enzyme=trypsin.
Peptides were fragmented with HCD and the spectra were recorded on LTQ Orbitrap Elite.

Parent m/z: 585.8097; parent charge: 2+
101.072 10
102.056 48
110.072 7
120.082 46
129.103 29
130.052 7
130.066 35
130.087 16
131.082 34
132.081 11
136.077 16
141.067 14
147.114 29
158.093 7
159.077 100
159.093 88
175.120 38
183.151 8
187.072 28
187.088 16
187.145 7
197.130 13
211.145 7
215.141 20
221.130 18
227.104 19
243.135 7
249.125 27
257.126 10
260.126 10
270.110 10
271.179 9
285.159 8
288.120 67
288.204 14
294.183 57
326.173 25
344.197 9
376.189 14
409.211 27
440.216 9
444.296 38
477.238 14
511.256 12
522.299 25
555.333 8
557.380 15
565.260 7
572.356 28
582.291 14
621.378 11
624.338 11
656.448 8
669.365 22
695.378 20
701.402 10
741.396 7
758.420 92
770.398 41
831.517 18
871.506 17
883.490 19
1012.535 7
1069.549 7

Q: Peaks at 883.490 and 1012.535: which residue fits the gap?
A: With a residue mass of 129.043, glutamate (E) matches the gap of 129.045.

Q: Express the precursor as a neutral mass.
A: The neutral mass is 1169.605 Da, from (m/z − 1.00728) × 2.

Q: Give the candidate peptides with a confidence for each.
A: TGEITFLDFK
How sure: high

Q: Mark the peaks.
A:
b2 159.077
b3 288.120
y2 294.183
immonium E 102.056
immonium F 120.082
a2 131.082
y1-H2O 129.103
y1 147.114
y3 409.211
y4 522.299
y5 669.365
y7 883.490
y1-NH3 130.087
internal-TFLD 477.238
b2-H2O 141.067
internal-FLD 376.189
b3-H2O 270.110
a3 260.126
y8 1012.535
Another precursor seems to contribute: IPEVNAAWLGEQGVIR/3 at m/z 584.66, with y1 175.120, b2 211.145, y2 288.204, y4 444.296, y5 572.356, b6 624.338, b7 695.378, y6 701.402, y7 758.420, y8 871.506